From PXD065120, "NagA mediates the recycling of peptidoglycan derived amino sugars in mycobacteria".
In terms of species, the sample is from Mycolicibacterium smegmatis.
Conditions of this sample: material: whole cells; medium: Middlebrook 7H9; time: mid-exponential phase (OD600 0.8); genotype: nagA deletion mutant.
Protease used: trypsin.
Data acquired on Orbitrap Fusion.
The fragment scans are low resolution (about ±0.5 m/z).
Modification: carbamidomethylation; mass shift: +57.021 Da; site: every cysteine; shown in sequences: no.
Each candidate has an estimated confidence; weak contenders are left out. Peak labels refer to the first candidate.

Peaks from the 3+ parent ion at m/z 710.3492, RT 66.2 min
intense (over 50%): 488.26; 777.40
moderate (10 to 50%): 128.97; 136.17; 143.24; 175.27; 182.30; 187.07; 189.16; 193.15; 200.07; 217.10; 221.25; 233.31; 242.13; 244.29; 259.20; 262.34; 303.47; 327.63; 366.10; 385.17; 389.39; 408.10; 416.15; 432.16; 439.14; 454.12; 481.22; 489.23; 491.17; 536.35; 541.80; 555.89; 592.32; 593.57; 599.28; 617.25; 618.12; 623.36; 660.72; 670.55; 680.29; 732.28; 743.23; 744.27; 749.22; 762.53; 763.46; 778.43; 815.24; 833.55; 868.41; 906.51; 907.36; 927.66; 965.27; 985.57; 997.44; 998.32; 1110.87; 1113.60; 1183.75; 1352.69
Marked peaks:
y1+ +R 175.27
y3+ +TY 439.14
y4+ +P 536.35
y5+ +S 623.36
y6+ +G 680.29
y7+ +P 777.40
y7++ 389.39
y8+ +E 906.51
y16++ 907.36
b2+ +MG 189.16
b7++ 385.17
b8+ +V 868.41
b9+ +E 997.44
b10++ +L 555.89
b12+ +LE 1352.69
imm. Y 136.17
y7+ 13C 778.43
Top hit: MGQSDIHVELLEPGSPTYR, probability 99%
Chemical formula: C92H145N25O31S; Calculated monoisotopic mass: 2128.0259 Da; Precursor error: -0.1 ppm; Intensity explained: 36%; Bonds covered: 13 of 18; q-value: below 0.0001; Protein match: L-threonine dehydratase (ilvA, I7FDH8); Species: Mycolicibacterium smegmatis; Precursor neutral mass: 2128.026 Da; Residues whose order the peaks leave open: M1-G2, S4-H7, T17-Y18